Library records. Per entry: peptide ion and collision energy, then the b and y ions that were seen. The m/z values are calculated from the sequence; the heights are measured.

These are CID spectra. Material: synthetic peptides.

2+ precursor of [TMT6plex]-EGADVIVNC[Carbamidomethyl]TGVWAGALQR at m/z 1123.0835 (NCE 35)
359.213	50	b1
416.262	70	y3
487.299	100	y4
529.791	20	y10++
544.320	100	y5
602.298	999	b4
615.357	130	y6
701.367	430	b5
772.904	20	y14++
801.437	310	y7
814.451	430	b6
900.505	110	y8
913.519	370	b7
957.526	170	y9
1027.562	150	b8
1058.574	410	y10
1187.593	70	b9
1218.605	210	y11
1288.641	40	b10
1332.648	539	y12
1345.662	70	b11
1431.716	569	y13
1444.730	250	b12
1544.800	280	y14
1630.810	90	b13
1643.869	529	y15
1701.847	110	b14
1758.896	110	y16
1829.933	50	y17
1886.954	120	y18
1942.989	20	b17

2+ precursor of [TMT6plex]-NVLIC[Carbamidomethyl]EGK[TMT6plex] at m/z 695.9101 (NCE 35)
344.213	589	b1
376.276	110	y1
433.297	909	y2
443.282	719	b2
556.366	999	b3
562.340	260	y3
669.450	759	b4
722.370	989	y4
829.480	150	b5
835.455	729	y5
948.539	789	y6
958.523	470	b6
1015.544	70	b7
1047.607	300	y7

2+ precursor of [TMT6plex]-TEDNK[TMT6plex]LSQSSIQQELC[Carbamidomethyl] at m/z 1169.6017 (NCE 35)
460.260	22	b2
549.234	22	y4
575.287	261	b3
687.885	33	b8++
689.330	33	b4
774.917	98	b10++
825.440	22	y12++
831.459	76	b11++
877.408	11	y7
895.488	228	b12++
959.518	337	b13++
964.440	22	y8
1004.496	33	y15++
1024.039	999	b14++
1046.588	76	b5
1080.581	727	b15++
1092.499	22	y9
1159.672	43	b6
1246.704	43	b7
1292.615	11	y11
1374.763	54	b8
1461.795	54	b9
1548.827	22	b10
1661.911	87	b11
1763.916	141	y13
1789.970	43	b12
1878.943	11	y14

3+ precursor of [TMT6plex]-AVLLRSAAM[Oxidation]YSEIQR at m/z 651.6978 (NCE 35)
416.262	500	y3
632.336	500	y5
769.416	999	b12++
795.400	500	y6
825.958	250	b13++
889.987	250	b14++

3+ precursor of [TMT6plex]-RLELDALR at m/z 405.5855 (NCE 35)
175.119	230	y1
193.639	60	b1++
237.637	10	y4++
250.181	10	b2++
288.203	60	y2
294.179	10	y5++
314.703	260	b3++
358.701	20	y6++
359.240	430	y3
371.245	60	b4++
386.271	130	b1
415.243	10	y7++
428.758	999	b5++
464.277	320	b6++
474.267	300	y4
499.355	20	b2
520.819	500	b7++
587.351	150	y5
716.394	20	y6
927.546	40	b6

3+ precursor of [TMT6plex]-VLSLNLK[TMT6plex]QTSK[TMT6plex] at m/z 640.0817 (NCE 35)
329.239	240	b1
376.276	100	y1
442.323	150	b2
463.308	140	y2
525.340	130	y5++
529.355	130	b3
564.355	190	y3
581.882	110	y6++
613.915	270	b7++
642.439	20	b4
677.945	250	b8++
692.414	210	y4
695.445	180	y8++
728.469	160	b9++
738.961	509	y9++
756.482	140	b5
771.985	100	b10++
795.503	999	y10++
869.566	80	b6
1049.672	30	y5
1162.756	10	y6
1226.824	10	b7
1276.799	20	y7

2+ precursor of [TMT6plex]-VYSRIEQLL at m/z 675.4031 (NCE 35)
245.186	40	y2
329.239	200	b1
368.221	150	b4++
373.245	20	y3
424.763	50	b5++
489.285	909	b6++
492.302	100	b2
502.287	10	y4
553.314	999	b7++
579.334	90	b3
609.856	729	b8++
735.435	50	b4
771.472	30	y6
848.519	20	b5
858.504	130	y7
977.562	100	b6
1021.568	539	y8
1105.620	90	b7
1218.704	20	b8

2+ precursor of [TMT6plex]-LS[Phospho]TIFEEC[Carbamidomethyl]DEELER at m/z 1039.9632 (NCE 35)
343.254	70	b1
417.246	60	y3
475.698	10	y7++
510.253	20	b2
540.219	20	y8++
546.288	80	y4
611.300	40	b3
675.331	450	y5
678.275	20	y10++
724.384	130	b4
785.341	30	y12++
790.358	60	y6
868.840	330	y13++
871.453	100	b5
950.388	390	y7
1000.495	999	b6
1079.431	260	y8
1129.538	70	b7
1208.474	240	y9
1289.569	60	b8
1355.542	430	y10
1404.596	210	b9
1468.626	120	y11
1533.638	40	b10
1569.674	240	y12
1662.681	50	b11
1736.672	30	y13
1775.765	30	b12
1904.807	60	b13

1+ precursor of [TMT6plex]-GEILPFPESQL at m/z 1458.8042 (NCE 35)
416.234	120	b2
529.318	370	b3
573.288	250	y5
642.402	979	b4
720.356	30	y6
739.455	140	b5
817.409	400	y7
886.524	999	b6
930.493	200	y8
983.576	10	b7
1043.577	20	y9
1112.619	390	b8
1172.620	10	y10
1199.651	150	b9
1327.710	360	b10